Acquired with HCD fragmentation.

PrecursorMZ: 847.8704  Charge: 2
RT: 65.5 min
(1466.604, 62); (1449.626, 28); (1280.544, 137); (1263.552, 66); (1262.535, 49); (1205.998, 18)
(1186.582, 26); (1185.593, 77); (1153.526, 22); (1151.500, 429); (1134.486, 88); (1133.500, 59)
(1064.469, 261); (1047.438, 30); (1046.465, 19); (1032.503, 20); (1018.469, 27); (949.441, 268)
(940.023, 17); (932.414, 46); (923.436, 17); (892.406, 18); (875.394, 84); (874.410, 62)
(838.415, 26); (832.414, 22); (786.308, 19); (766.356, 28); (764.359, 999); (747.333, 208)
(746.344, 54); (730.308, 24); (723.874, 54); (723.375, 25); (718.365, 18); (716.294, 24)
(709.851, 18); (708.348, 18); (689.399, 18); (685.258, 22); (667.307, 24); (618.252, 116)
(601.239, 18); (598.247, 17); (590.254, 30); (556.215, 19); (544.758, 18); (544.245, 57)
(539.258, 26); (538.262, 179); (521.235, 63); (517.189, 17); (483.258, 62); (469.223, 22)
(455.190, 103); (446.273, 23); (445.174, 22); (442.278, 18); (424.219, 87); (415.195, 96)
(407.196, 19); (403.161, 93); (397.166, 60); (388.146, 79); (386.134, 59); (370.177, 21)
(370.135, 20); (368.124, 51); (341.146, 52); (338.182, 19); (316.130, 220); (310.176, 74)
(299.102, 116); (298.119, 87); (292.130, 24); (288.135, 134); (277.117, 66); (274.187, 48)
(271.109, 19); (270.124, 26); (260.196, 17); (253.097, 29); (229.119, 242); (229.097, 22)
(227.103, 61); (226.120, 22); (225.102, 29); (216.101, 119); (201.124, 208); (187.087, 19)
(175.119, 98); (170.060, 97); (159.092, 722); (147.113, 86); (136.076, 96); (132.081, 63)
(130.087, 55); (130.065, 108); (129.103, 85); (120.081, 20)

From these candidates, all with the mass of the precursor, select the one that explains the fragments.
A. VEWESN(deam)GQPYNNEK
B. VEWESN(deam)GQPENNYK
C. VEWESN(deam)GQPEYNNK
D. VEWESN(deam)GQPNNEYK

B, namely VEWESN(deam)GQPENNYK.

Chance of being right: 0.99
Peaks accounted for: 147.113 is y1, 310.176 is y2, 424.219 is y3, 538.262 is y4, 667.307 is y5, 764.359 is y6, 892.406 is y7, 949.441 is y8, 1064.469 is y9, 1151.500 is y10, 1280.544 is y11, 1466.604 is y12, 229.119 is b2, 415.195 is b3, 544.245 is b4, 129.103 is y1-18, 130.087 is y1-17, 407.196 is y3-17, 521.235 is y4-17, 746.344 is y6-18, 747.333 is y6-17, 874.410 is y7-18, 875.394 is y7-17, 932.414 is y8-17, 1046.465 is y9-18, 1047.438 is y9-17, 1133.500 is y10-18, 1134.486 is y10-17, 1262.535 is y11-18, 786.308 is b7-17, 201.124 is a2, 226.120 is internal-QP, 227.103 is internal-PE, 288.135 is internal-EW-28, 298.119 is internal-EW-18, 316.130 is internal-EW, 341.146 is internal-PEN, 388.146 is internal-SN(deam)GQ, 403.161 is internal-WES, 445.174 is internal-EWE, 455.190 is internal-PENN, 618.252 is internal-PENNY, 136.076 is immonium Y, 159.092 is immonium W